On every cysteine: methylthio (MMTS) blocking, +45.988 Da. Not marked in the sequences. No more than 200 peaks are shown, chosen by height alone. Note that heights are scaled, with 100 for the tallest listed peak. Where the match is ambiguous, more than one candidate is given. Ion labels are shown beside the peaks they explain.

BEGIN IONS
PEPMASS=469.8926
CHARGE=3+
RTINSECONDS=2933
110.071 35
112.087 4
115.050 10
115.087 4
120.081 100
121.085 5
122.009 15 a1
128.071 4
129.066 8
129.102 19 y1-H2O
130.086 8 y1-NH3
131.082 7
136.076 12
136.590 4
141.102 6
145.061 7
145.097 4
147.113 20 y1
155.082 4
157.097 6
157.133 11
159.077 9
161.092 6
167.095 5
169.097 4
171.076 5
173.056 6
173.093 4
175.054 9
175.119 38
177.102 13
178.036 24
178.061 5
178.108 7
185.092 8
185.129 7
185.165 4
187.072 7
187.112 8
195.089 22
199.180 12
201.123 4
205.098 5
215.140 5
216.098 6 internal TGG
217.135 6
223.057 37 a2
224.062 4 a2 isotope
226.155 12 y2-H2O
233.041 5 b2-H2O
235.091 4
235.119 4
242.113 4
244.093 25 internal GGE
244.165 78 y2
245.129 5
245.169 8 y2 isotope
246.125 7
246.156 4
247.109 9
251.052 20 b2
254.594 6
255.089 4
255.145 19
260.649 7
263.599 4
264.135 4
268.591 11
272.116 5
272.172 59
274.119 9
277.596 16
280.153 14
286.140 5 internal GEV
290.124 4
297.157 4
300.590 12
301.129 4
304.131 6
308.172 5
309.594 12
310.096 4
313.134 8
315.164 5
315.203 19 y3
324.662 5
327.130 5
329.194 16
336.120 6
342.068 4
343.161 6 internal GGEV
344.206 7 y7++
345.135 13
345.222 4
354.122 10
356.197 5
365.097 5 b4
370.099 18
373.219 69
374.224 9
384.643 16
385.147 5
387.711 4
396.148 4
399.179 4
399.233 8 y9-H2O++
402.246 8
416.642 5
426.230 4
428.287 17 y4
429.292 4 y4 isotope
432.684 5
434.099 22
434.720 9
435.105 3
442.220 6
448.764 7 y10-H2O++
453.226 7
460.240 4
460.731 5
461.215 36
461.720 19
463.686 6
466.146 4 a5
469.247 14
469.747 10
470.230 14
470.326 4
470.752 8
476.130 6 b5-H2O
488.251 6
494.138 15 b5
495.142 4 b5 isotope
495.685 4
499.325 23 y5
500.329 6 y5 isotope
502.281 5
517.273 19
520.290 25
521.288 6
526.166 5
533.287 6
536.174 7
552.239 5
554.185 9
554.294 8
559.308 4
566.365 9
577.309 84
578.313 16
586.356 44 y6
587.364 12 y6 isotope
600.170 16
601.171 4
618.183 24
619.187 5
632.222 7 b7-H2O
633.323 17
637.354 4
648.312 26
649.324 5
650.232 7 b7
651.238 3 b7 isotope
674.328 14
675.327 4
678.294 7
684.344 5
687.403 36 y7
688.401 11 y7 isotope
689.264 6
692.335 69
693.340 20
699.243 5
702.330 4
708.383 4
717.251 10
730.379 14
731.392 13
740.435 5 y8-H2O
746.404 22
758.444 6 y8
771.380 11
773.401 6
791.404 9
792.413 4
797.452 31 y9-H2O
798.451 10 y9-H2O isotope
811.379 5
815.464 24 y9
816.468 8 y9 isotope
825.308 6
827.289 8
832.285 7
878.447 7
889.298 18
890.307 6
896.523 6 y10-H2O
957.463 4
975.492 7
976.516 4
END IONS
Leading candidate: CTGGEVGATSALAPK (almost certain, 99%)
PTMs: only the fixed ones; Formula: C57H98N16O21S2; Error: +1.8 ppm; Intensity explained: 26%; Bonds covered: 12 of 14; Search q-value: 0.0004; Order not fixed by the main ion series: C1-T2
Another precursor seems to contribute: M(ox)CHPSVDGFTPR [z=3] - 175.119 (y1); 272.172 (y2); 373.219 (y3); 434.099 (b3); 520.290 (y4); 577.309 (y5); 618.183 (b5); 692.335 (y6); 717.251 (b6); 791.404 (y7); 832.285 (b7); 889.298 (b8); 975.492 (y9)

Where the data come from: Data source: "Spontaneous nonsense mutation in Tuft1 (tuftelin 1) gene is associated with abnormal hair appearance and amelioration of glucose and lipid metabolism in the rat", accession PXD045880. The sample derives from Rattus norvegicus. Sample conditions: strain: BXH6 recombinant inbred; material: liver; genotype: Tuft1 nonsense mutant. Protease: trypsin. Spectra from Orbitrap Exploris 480, fragmentation method HCD.